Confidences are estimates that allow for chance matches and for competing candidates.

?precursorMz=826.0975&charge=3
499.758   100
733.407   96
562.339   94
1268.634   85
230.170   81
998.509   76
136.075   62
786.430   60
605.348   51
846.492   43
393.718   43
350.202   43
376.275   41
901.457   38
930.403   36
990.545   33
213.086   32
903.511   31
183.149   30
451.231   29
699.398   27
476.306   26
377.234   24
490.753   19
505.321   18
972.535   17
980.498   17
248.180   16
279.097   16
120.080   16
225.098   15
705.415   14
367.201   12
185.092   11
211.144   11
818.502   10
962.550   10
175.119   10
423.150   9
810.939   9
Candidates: {"[TMT6plex]-FVEQLGSYDPLPN[Deamidated]SHGEK[TMT6plex]": "99%"}
Modified residues: a TMT 6/10/11-plex tag on the N-terminus, deamidation on N13 and a TMT 6/10/11-plex tag on K18; Chemical formula: C106[13C]8H172N24[15N]2O35; Intensity explained: 93%; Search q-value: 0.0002; Protein: Small ribosomal subunit protein bS16m (MRPS16, Q9Y3D3); Position in protein: 47-64; Taxon: Homo sapiens; Order taken from the database: Y8-D9, P10-L11
Explained peaks:
499.758  y7++
733.407  b4+
562.339  y3+
1268.634  b9+
230.170  intact tag
998.509  y7+
136.075  Imm-Y
786.430  y5+
605.348  b3+
846.492  b5+
393.718  y5++
350.202  y4++
376.275  y1+
901.457  y6+
990.545  b7+
213.086  DP internal
903.511  b6+
183.149  PL-CO internal
451.231  y6++
699.398  y4+
476.306  b2+
377.234  b1+
490.753  y7-H2O++
505.321  y2+
972.535  b7-H2O+
980.498  y7-H2O+
279.097  YD internal
120.080  Imm-F
225.098  SH internal
705.415  a4+
185.092  DP-CO internal
211.144  PL internal
962.550  a7+
423.150  GSYD internal

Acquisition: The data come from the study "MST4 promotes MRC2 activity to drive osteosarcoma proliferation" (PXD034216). The material is from Homo sapiens. Conditions of this sample: strain: SaOS-2; material: osteosarcoma cells; tmt mix: MST4 overexpression and empty vector control, three replicates each. Cleaved with trypsin. How were the spectra acquired? On Orbitrap Fusion, using HCD.